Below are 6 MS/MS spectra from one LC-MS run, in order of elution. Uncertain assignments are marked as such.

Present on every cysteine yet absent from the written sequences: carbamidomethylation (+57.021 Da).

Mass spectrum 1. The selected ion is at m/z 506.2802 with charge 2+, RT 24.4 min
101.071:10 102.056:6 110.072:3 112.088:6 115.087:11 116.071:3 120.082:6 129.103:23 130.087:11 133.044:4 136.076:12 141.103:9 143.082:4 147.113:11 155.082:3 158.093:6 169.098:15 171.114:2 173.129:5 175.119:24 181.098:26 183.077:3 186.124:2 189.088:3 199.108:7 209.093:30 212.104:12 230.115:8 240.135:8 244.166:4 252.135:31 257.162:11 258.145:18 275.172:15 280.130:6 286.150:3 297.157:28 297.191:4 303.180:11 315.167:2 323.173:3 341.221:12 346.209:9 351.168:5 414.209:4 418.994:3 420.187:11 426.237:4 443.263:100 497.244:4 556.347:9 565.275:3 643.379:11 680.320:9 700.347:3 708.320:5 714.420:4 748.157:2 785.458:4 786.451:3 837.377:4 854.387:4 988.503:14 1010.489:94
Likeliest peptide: EPAASIPAQK, very strong
Error: +6.1 ppm
From protein: LysM domain-containing protein (HMPREF9195_00644, A0AA87TFU2)
Peaks accounted for:
mz,ion
443.263,y4
209.093,b2-H2O
297.157,internal PAQ
129.103,y1-H2O
258.145,y2-NH3
275.172,y2
212.104,internal AAS-H2O
130.087,y1-NH3
147.113,y1
257.162,y2-H2O
643.379,y6
101.071,Q immonium
556.347,y5
346.209,y3
230.115,internal AAS
240.135,internal PAA
199.108,a2
102.056,a1
280.130,b3-H2O
351.168,b4-H2O
426.237,y4-NH3
785.458,y8
714.420,y7

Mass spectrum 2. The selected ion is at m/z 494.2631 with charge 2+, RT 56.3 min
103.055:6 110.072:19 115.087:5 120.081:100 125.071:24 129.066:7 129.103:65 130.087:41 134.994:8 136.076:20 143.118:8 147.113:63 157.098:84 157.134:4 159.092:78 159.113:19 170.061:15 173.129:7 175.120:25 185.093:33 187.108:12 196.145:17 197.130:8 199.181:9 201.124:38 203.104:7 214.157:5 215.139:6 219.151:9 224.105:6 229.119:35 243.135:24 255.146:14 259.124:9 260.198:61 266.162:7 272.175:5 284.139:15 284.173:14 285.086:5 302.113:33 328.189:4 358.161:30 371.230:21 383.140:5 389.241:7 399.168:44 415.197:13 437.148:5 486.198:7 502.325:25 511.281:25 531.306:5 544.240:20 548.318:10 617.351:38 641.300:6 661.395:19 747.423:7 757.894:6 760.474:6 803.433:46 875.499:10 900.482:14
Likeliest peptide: SPWDIELK, very strong
Error: +4.4 ppm
From protein: TRAP transporter solute receptor, DctP family (HMPREF9195_02134, A0AA87NP55)
Peaks accounted for:
mz,ion
157.098,a2
159.092,W immonium
129.103,y1-H2O
147.113,y1
260.198,y2
803.433,y6
399.168,internal PWD
130.087,y1-NH3
617.351,y5
185.093,b2
358.161,internal DIE
502.325,y4
371.230,y3-H2O
544.240,internal WDIE
900.482,y7
415.197,internal WDI
486.198,b4
389.241,y3
641.300,internal PWDIE

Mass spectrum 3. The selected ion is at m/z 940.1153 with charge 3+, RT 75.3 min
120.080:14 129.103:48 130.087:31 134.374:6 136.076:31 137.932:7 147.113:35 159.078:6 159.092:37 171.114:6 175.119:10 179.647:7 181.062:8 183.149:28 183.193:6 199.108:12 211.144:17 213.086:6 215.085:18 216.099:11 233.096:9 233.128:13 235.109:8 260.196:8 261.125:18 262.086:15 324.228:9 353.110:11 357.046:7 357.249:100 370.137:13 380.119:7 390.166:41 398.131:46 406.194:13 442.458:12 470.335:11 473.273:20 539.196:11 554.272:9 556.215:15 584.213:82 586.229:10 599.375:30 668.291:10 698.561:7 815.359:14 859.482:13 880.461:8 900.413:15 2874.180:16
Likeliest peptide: (pyro)-QGDNWVDVYPTKGSGDDAAPYEIPLK, strong
Error: +3.8 ppm
From protein: Flagellar filament outer layer protein FlaA (HMPREF9195_00014, A0AA87NNU0)
Peaks accounted for:
mz,ion
357.249,y3
584.213,b5
129.103,y1-H2O
398.131,b4
390.166,internal PYE
159.092,W immonium
147.113,y1
136.076,Y immonium
130.087,y1-NH3
599.375,y5
183.149,internal IP-CO
261.125,internal YP
211.144,internal IP
556.215,a5
233.128,internal YP-CO
370.137,a4
406.194,internal YEI
859.482,y7
199.108,internal PT
470.335,y4
324.228,internal IPL
260.196,y2
380.119,b4-H2O
171.114,internal PT-CO

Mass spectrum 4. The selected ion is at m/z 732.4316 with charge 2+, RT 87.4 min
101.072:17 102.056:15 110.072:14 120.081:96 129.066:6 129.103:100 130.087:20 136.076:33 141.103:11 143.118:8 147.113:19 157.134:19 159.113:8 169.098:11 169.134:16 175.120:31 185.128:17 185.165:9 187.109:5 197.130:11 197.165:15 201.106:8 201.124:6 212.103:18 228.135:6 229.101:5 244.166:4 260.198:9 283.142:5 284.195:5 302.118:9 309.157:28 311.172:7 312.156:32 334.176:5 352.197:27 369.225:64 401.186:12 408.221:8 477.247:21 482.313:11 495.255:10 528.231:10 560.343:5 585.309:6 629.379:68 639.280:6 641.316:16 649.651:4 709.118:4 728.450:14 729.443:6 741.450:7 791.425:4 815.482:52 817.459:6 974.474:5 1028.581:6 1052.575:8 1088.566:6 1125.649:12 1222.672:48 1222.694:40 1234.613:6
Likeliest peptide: KIGLYDTITAQLK, strong
Error: +6.2 ppm
From protein: Alcohol dehydrogenase iron-type/glycerol dehydrogenase GldA domain-containing protein (HMPREF9195_02382, A0AA87TDX6)
Peaks accounted for:
mz,ion
129.103,y1-H2O
1222.672,y11
136.076,Y immonium
130.087,y1-NH3
147.113,y1
101.072,Q immonium
260.198,y2
1052.575,y9
560.343,y5
791.425,b7
Probable second peptide in the scan: VSFPVDSELPPNVSVFIPPR (3+), giving y1 175.120, b2 187.109, b3 334.176, y3 369.225, y4 482.313, y5 629.379, y6 728.450, y7 815.482, y10 1125.649, y11 1222.694

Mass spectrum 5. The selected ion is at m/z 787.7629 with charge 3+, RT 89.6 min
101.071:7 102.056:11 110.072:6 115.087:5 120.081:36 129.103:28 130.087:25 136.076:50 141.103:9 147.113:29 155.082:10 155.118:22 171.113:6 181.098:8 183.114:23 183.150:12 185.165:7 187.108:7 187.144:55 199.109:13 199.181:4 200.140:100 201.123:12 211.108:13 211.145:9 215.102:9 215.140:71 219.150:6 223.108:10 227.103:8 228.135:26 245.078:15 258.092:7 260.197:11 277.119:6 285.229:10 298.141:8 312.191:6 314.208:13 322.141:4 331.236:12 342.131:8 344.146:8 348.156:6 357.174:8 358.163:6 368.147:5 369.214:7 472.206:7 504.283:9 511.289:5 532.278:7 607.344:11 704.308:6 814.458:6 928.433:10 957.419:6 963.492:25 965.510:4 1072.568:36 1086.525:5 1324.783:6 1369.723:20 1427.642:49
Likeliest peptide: TLVFPLTGYPTVPGIDKQDTAK, weak
Peaks accounted for:
mz,ion
200.140,y2-H2O
215.140,b2
187.144,a2
136.076,Y immonium
1072.568,y10
120.081,F immonium
147.113,y1
129.103,y1-H2O
130.087,y1-NH3
1369.723,y13
314.208,b3
201.123,y2-NH3
101.071,Q immonium
532.278,internal PLTGY
369.214,internal PLTG
312.191,internal PLT
511.289,internal PGIDK
322.141,internal TGY

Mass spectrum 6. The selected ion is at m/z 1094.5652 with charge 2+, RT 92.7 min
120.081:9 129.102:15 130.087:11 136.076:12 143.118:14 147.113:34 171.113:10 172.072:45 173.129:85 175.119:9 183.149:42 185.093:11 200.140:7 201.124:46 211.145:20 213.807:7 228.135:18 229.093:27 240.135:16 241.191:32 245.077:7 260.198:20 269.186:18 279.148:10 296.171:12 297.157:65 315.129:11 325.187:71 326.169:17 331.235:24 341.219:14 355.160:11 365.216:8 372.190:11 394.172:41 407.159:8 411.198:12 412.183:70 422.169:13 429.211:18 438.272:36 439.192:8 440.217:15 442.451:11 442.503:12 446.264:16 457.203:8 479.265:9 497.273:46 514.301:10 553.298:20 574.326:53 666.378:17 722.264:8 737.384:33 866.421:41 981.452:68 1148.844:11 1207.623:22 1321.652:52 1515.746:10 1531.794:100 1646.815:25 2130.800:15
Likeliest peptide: SLGNGIDPLNIIDEYGADALK, very strong
Error: +4.5 ppm
From protein: Valine--tRNA ligase (valS, A0AA87NSA3)
Peaks accounted for:
mz,ion
1531.794,y14
173.129,a2
325.187,internal PLN
412.183,b5-NH3
981.452,y9
574.326,y6
1321.652,y12
201.124,b2
172.072,internal GN
183.149,internal PL-CO
866.421,y8
438.272,internal PLNI
147.113,y1
737.384,y7
229.093,internal GNG
1646.815,y15
331.235,y3
1207.623,y11
260.198,y2
211.145,internal PL
228.135,internal LN
429.211,b5
326.169,internal IDP
446.264,y4
240.135,b3-H2O
440.217,internal DPLN
129.102,y1-H2O
341.219,internal LNI
143.118,internal LG-CO
411.198,b5-H2O
136.076,Y immonium
315.129,internal GADA
372.190,b4
355.160,b4-NH3
130.087,y1-NH3
171.113,internal LG
407.159,internal YGAD
200.140,internal LN-CO
245.077,internal DE

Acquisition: Sample conditions: organism: Treponema sp. T19; material: cell pellet. Cleavage enzyme: trypsin. Instrument | Q Exactive.